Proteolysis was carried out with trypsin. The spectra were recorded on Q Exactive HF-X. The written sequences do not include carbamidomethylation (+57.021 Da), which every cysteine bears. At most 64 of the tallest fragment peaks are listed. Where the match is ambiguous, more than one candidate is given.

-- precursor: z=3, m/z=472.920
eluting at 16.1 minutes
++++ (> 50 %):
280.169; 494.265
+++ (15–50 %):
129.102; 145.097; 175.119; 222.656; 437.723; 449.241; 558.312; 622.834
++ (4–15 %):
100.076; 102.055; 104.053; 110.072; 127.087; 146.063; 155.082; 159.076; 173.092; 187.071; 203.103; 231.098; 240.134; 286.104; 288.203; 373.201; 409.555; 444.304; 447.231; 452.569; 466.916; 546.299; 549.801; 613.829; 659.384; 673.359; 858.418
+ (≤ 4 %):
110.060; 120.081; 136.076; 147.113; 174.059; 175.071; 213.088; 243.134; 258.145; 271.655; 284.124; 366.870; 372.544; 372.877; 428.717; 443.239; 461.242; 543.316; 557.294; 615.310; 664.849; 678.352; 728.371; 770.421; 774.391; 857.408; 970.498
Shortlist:
1) QVTTLEAENQRK	0.90
PTMs: none | Chemical formula: C58H101N19O22 | Monoisotopic mass: 1415.7369 Da | Matched intensity: 26% | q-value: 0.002 | Precursor neutral mass: 1415.738 Da
Marked peaks: 102.055: Imm-E; 129.102: y(1)-H2O; 147.113: y(1); 373.201: y(6)^2; 428.717: y(7)-H2O^2; 437.723: y(7)^2; 466.916: parent-H2O^3; 494.265: y(8)^2; 543.316: b(5); 728.371: y(6)-NH3; 857.408: y(7)-NH3; 970.498: y(8)-NH3